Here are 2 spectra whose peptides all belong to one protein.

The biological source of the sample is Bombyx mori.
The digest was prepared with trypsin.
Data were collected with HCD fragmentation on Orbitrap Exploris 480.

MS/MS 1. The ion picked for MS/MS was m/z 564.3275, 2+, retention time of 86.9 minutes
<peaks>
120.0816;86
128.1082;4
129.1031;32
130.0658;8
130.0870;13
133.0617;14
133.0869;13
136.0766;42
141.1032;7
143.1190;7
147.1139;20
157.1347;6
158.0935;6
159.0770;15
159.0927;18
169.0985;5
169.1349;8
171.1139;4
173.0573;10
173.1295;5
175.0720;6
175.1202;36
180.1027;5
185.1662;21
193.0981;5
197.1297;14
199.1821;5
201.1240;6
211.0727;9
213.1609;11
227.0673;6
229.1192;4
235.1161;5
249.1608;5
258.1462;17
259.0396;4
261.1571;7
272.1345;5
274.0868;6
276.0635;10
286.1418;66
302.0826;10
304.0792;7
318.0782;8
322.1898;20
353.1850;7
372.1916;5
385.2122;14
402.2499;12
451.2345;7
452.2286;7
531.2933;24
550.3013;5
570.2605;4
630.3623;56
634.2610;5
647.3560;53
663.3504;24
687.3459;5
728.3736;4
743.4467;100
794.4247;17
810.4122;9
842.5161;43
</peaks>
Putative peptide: DGLVLVEQVR [99%]
Explained peaks: 175.1202 y1 +R | 402.2499 y3 +QV | 531.2933 y4 +E | 630.3623 y5 +V | 743.4467 y6 +L | 842.5161 y7 +V | 173.0573 b2 +DG | 286.1418 b3 +L | 385.2122 b4 +V | 158.0935 y1-17 | 258.1462 a3

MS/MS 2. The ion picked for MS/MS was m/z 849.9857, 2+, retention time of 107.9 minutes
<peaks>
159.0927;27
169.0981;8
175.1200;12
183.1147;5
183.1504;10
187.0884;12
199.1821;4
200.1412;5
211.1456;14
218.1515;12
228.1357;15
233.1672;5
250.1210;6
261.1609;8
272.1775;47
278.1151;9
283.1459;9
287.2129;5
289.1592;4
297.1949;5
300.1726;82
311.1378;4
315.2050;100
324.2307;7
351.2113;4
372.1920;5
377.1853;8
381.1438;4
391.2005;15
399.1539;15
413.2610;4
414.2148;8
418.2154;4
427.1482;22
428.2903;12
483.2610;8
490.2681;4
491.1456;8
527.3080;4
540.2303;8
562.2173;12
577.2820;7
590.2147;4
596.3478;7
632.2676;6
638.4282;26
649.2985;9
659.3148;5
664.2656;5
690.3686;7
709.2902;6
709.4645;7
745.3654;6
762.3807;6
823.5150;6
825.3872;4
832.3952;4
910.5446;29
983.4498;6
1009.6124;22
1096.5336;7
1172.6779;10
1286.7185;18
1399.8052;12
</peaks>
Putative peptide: IWINYVSNAPIIPAK [99%]
Explained peaks: 218.1515 y2 +AK | 315.2050 y3 +P | 428.2903 y4 +I | 638.4282 y6 +PI | 709.4645 y7 +A | 823.5150 y8 +N | 910.5446 y9 +S | 1009.6124 y10 +V | 1172.6779 y11 +Y | 1286.7185 y12 +N | 1399.8052 y13 +I | 300.1726 b2 +IW | 413.2610 b3 +I | 527.3080 b4 +N | 690.3686 b5 +Y | 200.1412 y2-18 | 297.1949 y3-18 | 272.1775 a2 | 169.0981 internal-AP | 183.1504 internal-PI-28 | 211.1456 internal-PI | 228.1357 internal-IN | 250.1210 internal-NY-28 | 278.1151 internal-NY | 324.2307 internal-PII | 372.1920 internal-VSNA | 377.1853 internal-NYV | 391.2005 internal-INY | 414.2148 internal-WIN | 490.2681 internal-INYV | 577.2820 internal-WINY | 159.0927 Imm-W

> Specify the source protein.
Staphylococcal nuclease domain-containing protein 1 (Tudor-SN, D9N4J4).

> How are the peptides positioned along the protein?
IWINYVSNAPIIPAK (304-318), DGLVLVEQVR (836-845).

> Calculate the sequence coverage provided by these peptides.
Coverage 3% (25/888 residues).